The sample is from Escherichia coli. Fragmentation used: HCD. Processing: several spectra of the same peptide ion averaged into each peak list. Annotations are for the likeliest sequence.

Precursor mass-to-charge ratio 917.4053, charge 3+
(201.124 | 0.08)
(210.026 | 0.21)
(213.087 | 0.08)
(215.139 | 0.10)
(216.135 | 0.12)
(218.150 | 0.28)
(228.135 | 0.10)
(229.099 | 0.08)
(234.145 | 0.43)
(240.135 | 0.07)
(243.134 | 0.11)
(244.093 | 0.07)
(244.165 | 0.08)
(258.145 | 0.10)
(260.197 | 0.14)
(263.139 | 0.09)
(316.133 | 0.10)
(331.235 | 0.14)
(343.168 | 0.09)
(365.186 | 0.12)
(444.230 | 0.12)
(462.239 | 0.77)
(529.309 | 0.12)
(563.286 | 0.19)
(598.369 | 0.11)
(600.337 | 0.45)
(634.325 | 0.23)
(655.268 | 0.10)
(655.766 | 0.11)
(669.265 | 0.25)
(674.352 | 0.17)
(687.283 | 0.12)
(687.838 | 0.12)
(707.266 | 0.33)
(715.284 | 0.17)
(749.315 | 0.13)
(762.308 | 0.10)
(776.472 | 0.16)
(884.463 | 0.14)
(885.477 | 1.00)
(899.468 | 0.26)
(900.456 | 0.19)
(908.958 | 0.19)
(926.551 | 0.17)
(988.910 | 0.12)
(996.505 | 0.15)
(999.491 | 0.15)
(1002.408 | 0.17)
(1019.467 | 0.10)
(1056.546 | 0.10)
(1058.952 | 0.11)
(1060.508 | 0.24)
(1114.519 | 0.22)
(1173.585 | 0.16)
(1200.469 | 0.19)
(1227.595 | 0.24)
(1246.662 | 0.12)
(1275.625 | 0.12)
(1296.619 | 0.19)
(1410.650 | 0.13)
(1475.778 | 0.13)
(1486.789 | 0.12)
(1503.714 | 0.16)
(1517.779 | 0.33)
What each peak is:
- 234.145: y2 +SK
- 365.186: y3 +M
- 462.239: y4 +P
- 563.286: y5 +T
- 634.325: y6 +A
- 884.463: y8 +HI
- 999.491: y9 +D
- 1114.519: y10 +D
- 1227.595: y11 +I
- 715.284: b8
- 1200.469: b13
- 669.265: b14 2+ +H
- 762.308: b15 2+ +W
- 1002.408: b19 2+
- 1058.952: b20 2+ +I
- 216.135: y2-H2O
- 444.230: y4-H2O
- 687.283: a8
- 316.133: int(PMS)
Peptide call: GAGGGDYHDQGANHWIDDHIATPMSK 0.99
PTMs: none
Explained intensity: 34%
Bond coverage: 13 of 25
Protein: L-rhamnonate dehydratase (rhmD, P77215)
Position in protein: 22-47
Species: Escherichia coli